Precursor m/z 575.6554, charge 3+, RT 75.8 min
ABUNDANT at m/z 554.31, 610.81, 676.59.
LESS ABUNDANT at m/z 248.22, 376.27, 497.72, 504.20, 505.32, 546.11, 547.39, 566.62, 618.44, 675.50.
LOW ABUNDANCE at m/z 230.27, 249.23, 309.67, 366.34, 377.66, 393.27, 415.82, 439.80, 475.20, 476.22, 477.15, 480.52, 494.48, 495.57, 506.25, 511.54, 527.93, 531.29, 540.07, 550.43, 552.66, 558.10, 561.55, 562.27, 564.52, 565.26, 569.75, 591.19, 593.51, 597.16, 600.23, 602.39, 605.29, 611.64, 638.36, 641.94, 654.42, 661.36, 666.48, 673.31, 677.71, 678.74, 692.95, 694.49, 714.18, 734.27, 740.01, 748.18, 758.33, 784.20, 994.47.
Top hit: [+229.1629]-TGETNDFELLK[+229.1629]
Certainty: medium, 80%
Other contenders: another sequence or form (very low, 20%)
Measured neutral mass: 1723.944 Da
Peak identities: 376.27 -> y1, 439.80 -> y5 2+, 497.72 -> b7 2+ or y6 2+, 546.11 -> y7-NH3 2+, 554.31 -> y7 2+, 600.23 -> b4-H2O, 602.39 -> y3, 618.44 -> b4, 675.50 -> b10 2+, 994.47 -> b7

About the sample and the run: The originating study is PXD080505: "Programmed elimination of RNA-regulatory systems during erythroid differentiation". Organisms in this study: Homo sapiens and Mus musculus. The sample: material: sorted blood reticulocytes; method: TMT multiplexed, SPS-MS3 with FAIMS; fraction: BPRP fraction 05. Digestion of the proteins employed trypsin. The fragmentation method was CID. Fragments were measured at unit resolution, so match them within 0.5 m/z.